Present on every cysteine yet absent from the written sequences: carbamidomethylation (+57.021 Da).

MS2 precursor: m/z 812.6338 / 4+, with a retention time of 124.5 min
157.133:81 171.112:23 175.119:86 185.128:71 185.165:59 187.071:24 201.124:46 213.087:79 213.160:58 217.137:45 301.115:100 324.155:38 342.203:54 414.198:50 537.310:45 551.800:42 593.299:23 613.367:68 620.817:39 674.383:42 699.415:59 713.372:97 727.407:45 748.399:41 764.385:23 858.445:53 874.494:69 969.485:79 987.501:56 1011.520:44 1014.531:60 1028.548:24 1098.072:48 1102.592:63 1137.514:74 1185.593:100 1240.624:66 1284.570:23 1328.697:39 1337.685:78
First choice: DANLMICDQTNPDLGFVGTPTEMNPDLLR
Probability correct: 0.90
Modifications: only the fixed ones; Precursor mass error: +2.0 ppm; Intensity explained: 33%; Cleavages seen: 9 of 28; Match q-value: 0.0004; From protein: Acetylglutamate kinase (argB, Q5LW17); Position in protein: 132-160; Organism: Ruegeria pomeroyi; Observed mass: 3246.506 Da; Order not shown by the fragments: D1-A2, M5-T19, P20-T21, P25-L28
Matched peaks: y1 = 175.119, y5 = 613.367, y6 = 727.407, y7 = 858.445, y8 = 987.501, y10 = 1185.593, y10++ = 593.299, b2 = 187.071, b3 = 301.115, b4 = 414.198, y8-H2O = 969.485, internal DLL = 342.203

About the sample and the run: The study's record names Alteromonas macleodii and Ruegeria pomeroyi DSS-3. Cleavage enzyme: trypsin. Recorded on Orbitrap Fusion.